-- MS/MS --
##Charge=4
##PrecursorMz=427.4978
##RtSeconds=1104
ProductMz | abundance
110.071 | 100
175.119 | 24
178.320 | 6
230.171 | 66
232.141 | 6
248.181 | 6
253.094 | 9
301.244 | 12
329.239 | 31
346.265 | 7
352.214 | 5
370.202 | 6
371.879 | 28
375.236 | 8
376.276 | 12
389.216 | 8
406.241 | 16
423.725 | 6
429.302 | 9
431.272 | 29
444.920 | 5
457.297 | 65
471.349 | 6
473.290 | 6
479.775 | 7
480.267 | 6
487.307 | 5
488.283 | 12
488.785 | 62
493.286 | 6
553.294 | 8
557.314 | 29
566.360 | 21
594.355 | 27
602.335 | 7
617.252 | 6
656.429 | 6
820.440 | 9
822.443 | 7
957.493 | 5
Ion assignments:
175.119: y1
375.236: y3
431.272: y5(2+)
488.785: y6(2+)
557.314: y7(2+)
371.879: y7(3+)
329.239: b1
457.297: b2
594.355: b3
423.725: b5(2+)
444.920: b7(3+)
480.267: y6-NH3(2+)
301.244: a1
429.302: a2
566.360: a3
253.094: int HD
473.290: int DK(+229.16)
487.307: int K(+229.16)E
602.335: int DK(+229.16)E
110.071: immonium H
230.171: whole tag
Match: (+229.16)-VQHHDK(+229.16)EISR
Confidence: 99%
Formula: C68[13C]8H125N21[15N]2O21
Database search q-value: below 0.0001
Protein: Syntabulin (SYBU, Q9NX95)
Precursor neutral mass: 1705.962 Da

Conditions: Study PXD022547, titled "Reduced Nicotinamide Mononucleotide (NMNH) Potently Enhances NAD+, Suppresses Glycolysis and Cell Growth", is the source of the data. Sample from Homo sapiens. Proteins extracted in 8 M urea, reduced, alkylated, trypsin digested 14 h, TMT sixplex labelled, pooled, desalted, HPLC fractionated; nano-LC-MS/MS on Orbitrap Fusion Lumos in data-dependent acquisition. Sample conditions: material: cultured cells. Digestion of the proteins employed trypsin. Spectra were recorded on Orbitrap Fusion Lumos using HCD fragmentation.